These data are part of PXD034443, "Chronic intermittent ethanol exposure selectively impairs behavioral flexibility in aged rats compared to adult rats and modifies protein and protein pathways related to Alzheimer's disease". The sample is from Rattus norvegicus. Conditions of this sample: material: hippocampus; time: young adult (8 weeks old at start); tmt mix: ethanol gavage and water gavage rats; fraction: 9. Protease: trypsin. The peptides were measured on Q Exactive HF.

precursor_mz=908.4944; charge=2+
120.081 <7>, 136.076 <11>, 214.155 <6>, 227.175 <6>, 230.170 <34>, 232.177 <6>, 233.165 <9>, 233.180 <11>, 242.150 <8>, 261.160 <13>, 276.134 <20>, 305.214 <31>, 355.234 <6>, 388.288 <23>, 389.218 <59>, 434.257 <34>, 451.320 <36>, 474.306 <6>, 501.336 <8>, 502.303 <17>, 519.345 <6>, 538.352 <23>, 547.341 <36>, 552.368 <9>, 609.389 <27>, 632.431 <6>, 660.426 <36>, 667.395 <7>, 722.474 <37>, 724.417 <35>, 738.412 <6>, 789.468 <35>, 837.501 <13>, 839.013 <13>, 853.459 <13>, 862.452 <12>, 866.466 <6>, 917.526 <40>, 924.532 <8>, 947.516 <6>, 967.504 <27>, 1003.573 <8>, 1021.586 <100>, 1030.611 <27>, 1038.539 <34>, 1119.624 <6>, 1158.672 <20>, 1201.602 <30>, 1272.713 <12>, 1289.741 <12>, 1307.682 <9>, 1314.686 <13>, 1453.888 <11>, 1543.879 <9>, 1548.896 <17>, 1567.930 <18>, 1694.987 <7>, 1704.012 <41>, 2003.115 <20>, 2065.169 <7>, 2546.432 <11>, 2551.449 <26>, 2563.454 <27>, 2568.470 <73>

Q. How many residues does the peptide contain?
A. Length: 13 residues.

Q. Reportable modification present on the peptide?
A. Yes, as follows: a TMTpro tag on K13.

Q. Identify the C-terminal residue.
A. Lysine (K).

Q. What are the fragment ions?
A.
451.320,y1 +K[+304.2071]
538.352,y2 +S
667.395,y3 +E
724.417,y4 +G
853.459,y5 +E
967.504,y6 +N
1038.539,y7 +A
1201.602,y8 +Y
1314.686,y9 +L
261.160,b2 +IF
389.218,b3 +Q
502.303,b4 +I
233.165,a2
474.306,a4
355.234,internal-QIL
120.081,imm(F)
136.076,imm(Y)
305.214,tag ion

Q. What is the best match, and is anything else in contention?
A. IFQILYANEGESK[+304.2071]
P(correct): 0.99

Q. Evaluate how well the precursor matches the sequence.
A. The expected m/z is 908.4942, making the error +0.2 ppm.

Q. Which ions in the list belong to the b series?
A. b2, b3 and b4.

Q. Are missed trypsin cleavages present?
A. No, none.